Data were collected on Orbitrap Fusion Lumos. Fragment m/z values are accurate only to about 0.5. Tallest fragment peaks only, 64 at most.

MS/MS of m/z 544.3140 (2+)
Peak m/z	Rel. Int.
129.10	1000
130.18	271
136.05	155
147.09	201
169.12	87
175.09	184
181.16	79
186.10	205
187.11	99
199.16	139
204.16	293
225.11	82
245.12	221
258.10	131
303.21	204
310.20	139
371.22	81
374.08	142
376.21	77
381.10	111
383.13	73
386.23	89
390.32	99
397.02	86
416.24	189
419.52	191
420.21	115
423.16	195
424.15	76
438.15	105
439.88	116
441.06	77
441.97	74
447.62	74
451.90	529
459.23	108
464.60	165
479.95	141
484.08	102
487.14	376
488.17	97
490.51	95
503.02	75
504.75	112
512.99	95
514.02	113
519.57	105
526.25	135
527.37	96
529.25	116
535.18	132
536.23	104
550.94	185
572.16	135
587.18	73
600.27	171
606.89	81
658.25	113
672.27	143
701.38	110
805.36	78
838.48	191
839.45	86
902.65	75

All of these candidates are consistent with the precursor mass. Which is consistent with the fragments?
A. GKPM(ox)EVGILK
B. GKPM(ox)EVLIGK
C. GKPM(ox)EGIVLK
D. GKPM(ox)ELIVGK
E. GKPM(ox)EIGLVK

Pick D, GKPM(ox)ELIVGK. The b and y ion matches total 7 for A, 9 for B, 7 for C, 11 for D and 9 for E.

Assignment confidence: almost certain, 99%
Peaks accounted for: 129.10 (y1-H2O); 147.09 (y1); 169.12 (b2-NH3); 186.10 (b2); 204.16 (y2); 303.21 (y3); 416.24 (y4); 451.90 (y8++); 529.25 (y5); 535.18 (parent-H2O++); 658.25 (y6); 672.27 (b6); 805.36 (y7); 902.65 (y8)